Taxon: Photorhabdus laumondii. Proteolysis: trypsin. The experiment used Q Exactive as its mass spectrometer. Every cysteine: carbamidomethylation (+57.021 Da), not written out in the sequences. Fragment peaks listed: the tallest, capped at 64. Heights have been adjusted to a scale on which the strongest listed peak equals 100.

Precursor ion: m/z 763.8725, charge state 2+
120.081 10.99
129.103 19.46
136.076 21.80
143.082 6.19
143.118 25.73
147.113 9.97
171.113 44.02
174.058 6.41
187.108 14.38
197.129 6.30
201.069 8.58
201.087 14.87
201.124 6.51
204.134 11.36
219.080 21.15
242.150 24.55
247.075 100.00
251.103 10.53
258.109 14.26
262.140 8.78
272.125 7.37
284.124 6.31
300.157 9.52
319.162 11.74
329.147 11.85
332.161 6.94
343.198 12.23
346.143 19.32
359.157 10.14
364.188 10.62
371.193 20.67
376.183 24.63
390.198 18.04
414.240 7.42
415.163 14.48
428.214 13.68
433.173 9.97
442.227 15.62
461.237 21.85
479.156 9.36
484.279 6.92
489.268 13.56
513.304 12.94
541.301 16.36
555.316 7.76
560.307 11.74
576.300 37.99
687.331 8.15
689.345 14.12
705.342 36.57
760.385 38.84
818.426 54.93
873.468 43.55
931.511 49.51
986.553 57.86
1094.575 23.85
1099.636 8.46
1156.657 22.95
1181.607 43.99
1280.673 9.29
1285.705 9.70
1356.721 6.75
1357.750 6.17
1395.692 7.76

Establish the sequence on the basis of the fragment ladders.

Neutral mass 1525.730 Da (precursor m/z 763.8725, 2+).

y ions in order from the C-terminus, measured from water plus a proton (19.018):
y1 147.113: +128.095 = K
y2 262.140: +115.027 = D
y3 376.183: +114.043 = N
y4 489.268: +113.085 = L/I
y5 576.300: +87.032 = S
y6 705.342: +129.042 = E
y7 818.426: +113.084 = L/I
y8 931.511: +113.085 = L/I
y9 1094.575: +163.064 = Y
y10 1181.607: +87.032 = S
y11 1280.673: +99.066 = V
y12 1395.692: +115.019 = D
Interval from the last y ion to the full peptide (MH+): 131.05 = M

b series, reading in from the N-terminus, initial value a proton (1.007):
b2 247.075: +246.068 = perhaps D + M (order unknown)
b3 346.143: +99.068 = V
b4 433.173: +87.030 = S

With a calculated mass of 1525.733 Da, MDVSYLLESLNDK is the matched peptide. Caveat: nothing in these steps tells L from I.

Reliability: secure
Fragment annotation: 129.103 y1-H2O, 136.076 Imm-Y, 147.113 y1, 187.108 VS internal, 201.124 SL internal, 219.080 a2, 247.075 b2, 251.103 SY internal, 262.140 y2, 346.143 b3, 359.157 y3-NH3, 364.188 SYL internal, 376.183 y3, 415.163 b4-H2O, 433.173 b4, 489.268 y4, 576.300 y5, 687.331 y6-H2O, 689.345 y12-H2O++, 705.342 y6, 818.426 y7, 931.511 y8, 1094.575 y9, 1181.607 y10, 1280.673 y11, 1395.692 y12
Probable second peptide in the scan: VAAEGIILAEVAADGK, 2+, precursor 763.93. Ions: 171.113 b2, 204.134 y2, 242.150 b3, 319.162 y3, 371.193 b4, 390.198 y4, 428.214 b5, 461.237 y5, 541.301 b6, 560.307 y6, 760.385 y8, 873.468 y9, 986.553 y10, 1099.636 y11, 1156.657 y12, 1285.705 y13, 1356.721 y14